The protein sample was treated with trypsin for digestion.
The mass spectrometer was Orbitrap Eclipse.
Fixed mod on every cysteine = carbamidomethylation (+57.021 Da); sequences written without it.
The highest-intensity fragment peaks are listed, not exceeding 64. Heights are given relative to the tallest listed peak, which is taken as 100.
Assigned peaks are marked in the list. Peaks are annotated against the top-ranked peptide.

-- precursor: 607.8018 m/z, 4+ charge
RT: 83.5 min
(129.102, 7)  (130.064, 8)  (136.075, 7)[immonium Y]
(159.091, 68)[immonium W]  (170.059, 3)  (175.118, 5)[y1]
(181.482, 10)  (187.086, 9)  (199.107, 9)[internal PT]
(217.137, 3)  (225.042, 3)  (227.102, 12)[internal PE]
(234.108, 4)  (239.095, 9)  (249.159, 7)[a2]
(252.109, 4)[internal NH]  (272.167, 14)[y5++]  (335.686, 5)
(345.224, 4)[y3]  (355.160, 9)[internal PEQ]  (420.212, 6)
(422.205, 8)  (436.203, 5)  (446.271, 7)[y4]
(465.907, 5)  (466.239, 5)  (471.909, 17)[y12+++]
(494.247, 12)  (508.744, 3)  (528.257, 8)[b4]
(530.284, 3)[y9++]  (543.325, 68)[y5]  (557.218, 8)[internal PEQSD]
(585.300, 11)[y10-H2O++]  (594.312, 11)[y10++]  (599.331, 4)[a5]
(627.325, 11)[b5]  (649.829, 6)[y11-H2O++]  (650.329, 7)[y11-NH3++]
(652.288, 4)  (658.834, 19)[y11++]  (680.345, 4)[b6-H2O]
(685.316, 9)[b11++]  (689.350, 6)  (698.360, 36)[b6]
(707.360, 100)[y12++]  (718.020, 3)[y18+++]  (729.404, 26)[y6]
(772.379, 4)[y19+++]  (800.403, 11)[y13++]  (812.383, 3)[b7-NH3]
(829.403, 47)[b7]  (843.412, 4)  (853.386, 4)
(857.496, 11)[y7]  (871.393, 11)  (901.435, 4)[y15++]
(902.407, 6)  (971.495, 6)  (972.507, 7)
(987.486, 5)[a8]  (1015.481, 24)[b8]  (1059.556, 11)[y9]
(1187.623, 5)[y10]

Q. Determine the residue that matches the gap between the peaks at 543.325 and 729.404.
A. The peaks are 186.079 apart, matching tryptophan (W) with residue mass 186.079.

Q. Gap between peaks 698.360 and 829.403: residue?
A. Measured gap 131.043 versus residue mass 131.040: a match to methionine (M).

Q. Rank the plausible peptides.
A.
1) LYNHVAMWPEQSDKWPTAVR - 99%

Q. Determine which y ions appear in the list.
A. y1, y3, y4, y5, y6, y7, y9, y10, y11, y12, y13, y15, y18 and y19.

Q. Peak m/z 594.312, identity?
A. The m/z 594.312 peak is y10++, meaning the last 10 residues (QSDKWPTAVR), charge 2+.

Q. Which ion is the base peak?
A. mz=707.360; ion=y12++; description=the last 12 residues (PEQSDKWPTAVR), charge 2+